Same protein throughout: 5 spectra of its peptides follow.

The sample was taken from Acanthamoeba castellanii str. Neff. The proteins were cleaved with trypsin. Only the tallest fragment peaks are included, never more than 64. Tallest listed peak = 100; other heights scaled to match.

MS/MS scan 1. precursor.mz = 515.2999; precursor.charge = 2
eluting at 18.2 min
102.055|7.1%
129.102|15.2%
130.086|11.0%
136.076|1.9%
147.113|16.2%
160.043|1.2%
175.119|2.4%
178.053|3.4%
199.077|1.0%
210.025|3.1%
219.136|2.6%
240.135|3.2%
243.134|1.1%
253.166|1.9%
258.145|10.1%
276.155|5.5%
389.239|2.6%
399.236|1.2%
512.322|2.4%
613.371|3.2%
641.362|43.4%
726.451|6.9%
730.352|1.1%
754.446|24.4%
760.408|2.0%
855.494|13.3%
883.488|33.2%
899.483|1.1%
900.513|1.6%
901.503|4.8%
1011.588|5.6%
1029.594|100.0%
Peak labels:
102.055  immonium E
129.102  y1-H2O
130.086  y1-NH3
147.113  y1
243.134  int EI
253.166  b2-NH3
258.145  y2-H2O
276.155  y2
389.239  y3
399.236  b3
512.322  b4
613.371  a5
641.362  b5
726.451  a6
754.446  b6
760.408  y6
855.494  a7
883.488  b7
899.483  y7-NH3
1029.594  precursor
Sequences that fit:
1. IREIEIEK (99%)

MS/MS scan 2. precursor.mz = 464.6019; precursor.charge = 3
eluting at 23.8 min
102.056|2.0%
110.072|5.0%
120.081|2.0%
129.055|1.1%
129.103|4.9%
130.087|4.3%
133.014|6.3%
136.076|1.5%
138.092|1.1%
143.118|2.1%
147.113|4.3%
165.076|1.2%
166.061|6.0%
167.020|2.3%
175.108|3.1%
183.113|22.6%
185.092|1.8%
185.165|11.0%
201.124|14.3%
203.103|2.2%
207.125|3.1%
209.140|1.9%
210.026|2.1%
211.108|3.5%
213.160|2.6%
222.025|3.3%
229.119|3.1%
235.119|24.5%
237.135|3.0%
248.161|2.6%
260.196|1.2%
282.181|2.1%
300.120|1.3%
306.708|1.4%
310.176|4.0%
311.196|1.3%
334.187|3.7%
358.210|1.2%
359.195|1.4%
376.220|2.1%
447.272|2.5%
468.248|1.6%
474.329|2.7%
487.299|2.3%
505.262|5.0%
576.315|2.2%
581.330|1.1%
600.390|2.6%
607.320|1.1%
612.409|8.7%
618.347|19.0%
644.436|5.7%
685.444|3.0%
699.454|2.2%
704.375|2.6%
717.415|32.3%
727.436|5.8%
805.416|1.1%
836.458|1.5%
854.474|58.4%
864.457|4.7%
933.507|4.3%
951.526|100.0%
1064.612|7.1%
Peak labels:
102.056  a1
110.072  immonium H
129.103  y1-H2O
130.087  y1-NH3
147.113  y1
185.165  int VI-CO
201.124  a2
207.125  int PH-CO
209.140  int HV-CO
211.108  b2-H2O
213.160  int VI
229.119  b2
235.119  int PH
237.135  int HV
248.161  y2
310.176  b3-H2O
334.187  int PHV
358.210  y3-H2O
359.195  y3-NH3
376.220  y3
447.272  int VIPH
505.262  y4
576.315  int PHVIE
618.347  y5
704.375  int PHVIEQ
717.415  y6
836.458  y7-H2O
854.474  y7
951.526  y8
1064.612  y9
Sequences that fit:
1. EVVIPHVIEQTK (99%)

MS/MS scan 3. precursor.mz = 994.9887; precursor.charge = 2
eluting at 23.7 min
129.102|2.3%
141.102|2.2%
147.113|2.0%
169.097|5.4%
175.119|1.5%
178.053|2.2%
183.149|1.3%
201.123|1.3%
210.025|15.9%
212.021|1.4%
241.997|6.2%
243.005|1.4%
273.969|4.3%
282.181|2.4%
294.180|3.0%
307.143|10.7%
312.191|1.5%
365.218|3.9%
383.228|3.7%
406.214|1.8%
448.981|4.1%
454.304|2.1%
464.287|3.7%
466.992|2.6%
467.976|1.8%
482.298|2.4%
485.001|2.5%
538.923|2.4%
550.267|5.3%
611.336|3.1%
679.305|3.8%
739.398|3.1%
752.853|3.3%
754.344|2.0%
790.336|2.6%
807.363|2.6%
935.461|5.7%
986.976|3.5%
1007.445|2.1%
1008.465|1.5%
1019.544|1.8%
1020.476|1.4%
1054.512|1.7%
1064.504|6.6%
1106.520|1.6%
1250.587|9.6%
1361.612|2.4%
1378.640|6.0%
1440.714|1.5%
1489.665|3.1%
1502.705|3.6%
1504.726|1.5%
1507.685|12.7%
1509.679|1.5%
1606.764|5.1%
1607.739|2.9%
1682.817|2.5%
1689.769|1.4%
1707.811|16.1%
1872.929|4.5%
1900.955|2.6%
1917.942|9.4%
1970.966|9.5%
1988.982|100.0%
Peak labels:
129.102  y1-H2O
141.102  a2
147.113  y1
169.097  b2
201.123  int TV
282.181  b3
294.180  int PIT-H2O
307.143  y2
312.191  int PIT
365.218  b4-H2O
383.228  b4
406.214  y3
454.304  a5
464.287  b5-H2O
482.298  b5
550.267  y5
611.336  b6
679.305  y6
739.398  b7
754.344  y12(2+)
790.336  y7-NH3
807.363  y7
935.461  y8
1054.512  b9
1064.504  y9
1250.587  y10
1361.612  y11-NH3
1378.640  y11
1489.665  y12-H2O
1507.685  y12
1606.764  y13
1682.817  b15
1689.769  y14-H2O
1707.811  y14
1917.942  y16
1988.982  precursor
Sequences that fit:
1. APITVEQWEKQEGSVC[Carbamidomethyl]K (99%)

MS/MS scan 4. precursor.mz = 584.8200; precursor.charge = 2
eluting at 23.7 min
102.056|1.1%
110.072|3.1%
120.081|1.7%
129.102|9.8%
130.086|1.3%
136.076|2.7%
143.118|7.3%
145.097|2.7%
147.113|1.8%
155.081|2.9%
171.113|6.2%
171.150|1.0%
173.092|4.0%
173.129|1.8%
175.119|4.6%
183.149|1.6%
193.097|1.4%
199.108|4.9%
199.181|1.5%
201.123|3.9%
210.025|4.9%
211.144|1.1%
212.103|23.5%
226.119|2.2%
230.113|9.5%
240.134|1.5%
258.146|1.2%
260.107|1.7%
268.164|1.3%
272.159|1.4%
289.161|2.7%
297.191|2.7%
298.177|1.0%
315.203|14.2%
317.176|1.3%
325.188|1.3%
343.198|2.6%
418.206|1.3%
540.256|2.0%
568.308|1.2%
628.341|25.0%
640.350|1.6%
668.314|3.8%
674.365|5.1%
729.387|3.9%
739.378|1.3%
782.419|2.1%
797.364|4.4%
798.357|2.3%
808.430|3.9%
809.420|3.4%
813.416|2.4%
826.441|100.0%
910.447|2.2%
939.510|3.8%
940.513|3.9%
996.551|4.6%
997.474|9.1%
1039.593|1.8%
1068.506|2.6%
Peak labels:
102.056  immonium E
143.118  int GL-CO
145.097  a2
155.081  b2-H2O
171.113  int GL
173.092  b2
175.119  y1
183.149  int LP-CO
199.108  int PT
211.144  int LP
212.103  b3-H2O
230.113  b3
268.164  int GLP
272.159  int TGL
289.161  y3
315.203  a4
325.188  b4-H2O
343.198  b4
418.206  y4
628.341  y6
729.387  y7
808.430  y8-H2O
809.420  y8-NH3
826.441  y8
996.551  y10
Sequences that fit:
1. ATGLPTPLEGGR (99%)

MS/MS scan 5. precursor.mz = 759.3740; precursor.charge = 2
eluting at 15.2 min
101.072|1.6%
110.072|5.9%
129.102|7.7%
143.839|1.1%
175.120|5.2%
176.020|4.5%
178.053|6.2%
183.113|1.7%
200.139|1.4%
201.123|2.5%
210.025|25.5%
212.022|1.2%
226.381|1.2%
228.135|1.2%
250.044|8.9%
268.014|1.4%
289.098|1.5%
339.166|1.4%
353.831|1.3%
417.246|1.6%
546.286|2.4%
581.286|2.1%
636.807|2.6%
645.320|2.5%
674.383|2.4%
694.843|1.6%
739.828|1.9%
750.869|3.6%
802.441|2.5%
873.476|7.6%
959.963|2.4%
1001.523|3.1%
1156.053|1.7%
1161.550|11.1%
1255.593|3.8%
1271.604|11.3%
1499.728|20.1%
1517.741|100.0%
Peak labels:
101.072  immonium Q
175.120  y1
201.123  a2
339.166  b3-H2O
417.246  y3
546.286  y4
581.286  y9(2+)
636.807  y10-NH3(2+)
645.320  y10(2+)
674.383  y5
694.843  y11(2+)
750.869  precursor-NH3(2+)
802.441  y6
873.476  y7
1001.523  y8
1161.550  y9
1271.604  y10-H2O
1517.741  precursor
Sequences that fit:
1. EVQC[Carbamidomethyl]QAQKEIER (99%)

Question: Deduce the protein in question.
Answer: Uncharacterized protein (ACA1_182020, L8HA38).

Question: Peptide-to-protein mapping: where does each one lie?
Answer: EVQCQAQKEIER (51-62), IREIEIEK (63-70), ATGLPTPLEGGR (117-128), EVVIPHVIEQTK (175-186), APITVEQWEKQEGSVCK (204-220).

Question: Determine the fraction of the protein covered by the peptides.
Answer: They cover 27% of the protein, 61 of its 226 residues.